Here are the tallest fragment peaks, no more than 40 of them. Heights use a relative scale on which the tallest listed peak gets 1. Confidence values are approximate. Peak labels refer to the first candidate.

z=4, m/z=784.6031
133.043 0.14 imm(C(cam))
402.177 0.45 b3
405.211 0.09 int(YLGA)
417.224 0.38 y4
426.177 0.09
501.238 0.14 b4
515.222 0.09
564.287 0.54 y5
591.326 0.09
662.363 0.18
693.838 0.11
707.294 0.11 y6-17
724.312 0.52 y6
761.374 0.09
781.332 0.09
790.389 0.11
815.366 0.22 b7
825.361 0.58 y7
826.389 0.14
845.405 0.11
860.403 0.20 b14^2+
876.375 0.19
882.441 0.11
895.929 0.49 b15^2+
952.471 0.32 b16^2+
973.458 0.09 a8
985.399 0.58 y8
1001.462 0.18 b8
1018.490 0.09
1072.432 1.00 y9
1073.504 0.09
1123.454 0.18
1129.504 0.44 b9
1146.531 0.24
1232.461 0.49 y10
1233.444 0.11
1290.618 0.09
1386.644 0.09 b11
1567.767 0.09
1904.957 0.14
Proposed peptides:
1. TYHVGEQWQKEYLGAIC[Carbamidomethyl]SC[Carbamidomethyl]TC[Carbamidomethyl]FGGQR: 0.99
Formula: C135H199N39O42S3
Cleavages seen: 15 of 25
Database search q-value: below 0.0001
Measured neutral mass: 3134.383 Da

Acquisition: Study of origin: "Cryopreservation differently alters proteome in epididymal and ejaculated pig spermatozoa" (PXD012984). The sample originates from Sus scrofa domesticus. The study compares the proteome of fresh and frozen-thawed boar spermatozoa taken from the cauda epididymis and from the ejaculate of the same boars, which differ in how well they survive freezing. Four sperm sources (fresh and frozen-thawed, epididymal and ejaculated) were quantified by SWATH with three technical replicates each. The peptides result from digestion with trypsin. Data were collected on TripleTOF 5600.